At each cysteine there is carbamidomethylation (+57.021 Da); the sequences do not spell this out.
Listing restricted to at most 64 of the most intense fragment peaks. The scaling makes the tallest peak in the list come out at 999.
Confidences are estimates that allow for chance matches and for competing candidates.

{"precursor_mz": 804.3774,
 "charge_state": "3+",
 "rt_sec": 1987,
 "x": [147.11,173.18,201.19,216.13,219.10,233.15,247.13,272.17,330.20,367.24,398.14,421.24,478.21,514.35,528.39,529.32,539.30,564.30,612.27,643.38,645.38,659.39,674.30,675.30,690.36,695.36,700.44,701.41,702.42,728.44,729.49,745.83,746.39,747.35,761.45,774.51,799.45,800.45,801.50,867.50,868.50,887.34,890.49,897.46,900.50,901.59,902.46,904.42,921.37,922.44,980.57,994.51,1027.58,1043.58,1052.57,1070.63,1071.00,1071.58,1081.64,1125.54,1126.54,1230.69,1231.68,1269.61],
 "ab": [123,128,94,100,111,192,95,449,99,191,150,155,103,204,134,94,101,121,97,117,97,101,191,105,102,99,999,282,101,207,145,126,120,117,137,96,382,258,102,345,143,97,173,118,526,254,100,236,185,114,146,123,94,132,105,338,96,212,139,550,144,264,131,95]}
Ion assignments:
201.19,y3++
219.10,a2
247.13,b2
272.17,y2
514.35,y4
643.38,y5
690.36,b6
700.44,y6
701.41,y6 13C
745.83,y13++
761.45,b7
799.45,y7
900.50,y8
901.59,y8 13C
904.42,b8-NH3
921.37,b8
922.44,b8 13C
1052.57,y10-H2O
1070.63,y10 or b19++
1230.69,y11
1231.68,y11 13C
Rank 1: VFSQNNACPYCGLTVGELEPR, 99%
Mods: only the fixed ones
Monoisotopic mass: 2410.1046 Da
Mass error: +2.4 ppm
Explained intensity: 46%
Protein match: UvrABC system protein A (uvrA, A9A4M2)
Location: 245-265
Order taken from the database: V1-F2, S3-N6, P9-Y10, C11-L13, P20-R21

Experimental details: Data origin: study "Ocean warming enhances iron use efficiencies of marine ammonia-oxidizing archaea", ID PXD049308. Material from Nitrosopumilus maritimus SCM1 was analysed. The sample: strain: SCM1; material: whole cells; medium: trace metal clean medium with 1 mM ammonia. The proteins underwent trypsin digestion. Acquired on Orbitrap Fusion. Fragment masses are of low resolution, good to about 0.5 m/z.